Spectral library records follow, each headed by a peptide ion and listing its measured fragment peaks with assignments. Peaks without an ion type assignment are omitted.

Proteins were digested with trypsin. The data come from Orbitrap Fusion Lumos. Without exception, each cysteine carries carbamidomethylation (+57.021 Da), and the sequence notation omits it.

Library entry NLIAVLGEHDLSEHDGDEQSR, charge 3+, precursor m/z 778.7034
110.0712|10 Imm-H;
175.1183|6 y1+;
185.1283|9 internal-IA;
200.1391|92 a2+;
228.1339|55 b2+;
253.0926|9 internal-HD;
284.1966|8 internal-IAV;
341.2176|42 b3+;
390.2088|7 y3+;
412.2545|20 b4+;
439.1555|13 internal-GEHD;
511.3235|7 b5+;
519.2519|27 y4+;
691.2993|48 y6+;
806.3235|26 y7+;
943.3854|42 y8+;
1072.4246|13 y9+;
1159.4572|41 y10+;
1272.5428|25 y11+;
1387.5701|31 y12+;
1506.6162|8 y13-H2O+;
1524.6276|61 y13+;
1653.6757|8 y14+;
1692.6844|12 y15-H2O+;
1710.6924|81 y15+;
1805.7629|15 y16-H2O+;
1823.7755|85 y16+;
1922.8431|43 y17+;
1975.8685|16 y18-H2O+;
1993.8785|100 y18+;
2106.9644|48 y19+
Confidence: 99%

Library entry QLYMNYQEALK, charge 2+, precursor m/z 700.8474
101.0708|9 a1+;
104.0527|10 Imm-M;
129.1020|13 y1-H2O+;
130.0861|12 y1-NH3+;
136.0755|100 Imm-Y;
147.1126|22 y1+;
214.1546|72 a2+;
224.1390|26 b2-H2O+;
242.1495|23 b2+;
246.0904|8 internal-MN;
260.1965|14 y2+;
292.1288|8 internal-YQ;
329.1446|10 internal-QEA;
331.2331|21 y3+;
387.2018|11 b3-H2O+;
388.1866|26 b3-NH3+;
405.2125|18 b3+;
409.1526|16 internal-YMN;
460.2757|23 y4+;
535.2137|7 internal-NYQE;
571.3088|9 y5-NH3+;
588.3358|17 y5+;
632.2872|9 b5-H2O+;
751.3983|32 y6+;
795.3528|8 b6-H2O+;
848.4137|13 y7-NH3+;
865.4407|59 y7+;
923.4054|13 b7-H2O+;
996.4799|51 y8+;
1052.4457|20 b8-H2O+;
1123.4843|20 b9-H2O+;
1159.5422|61 y9+
Confidence: 99%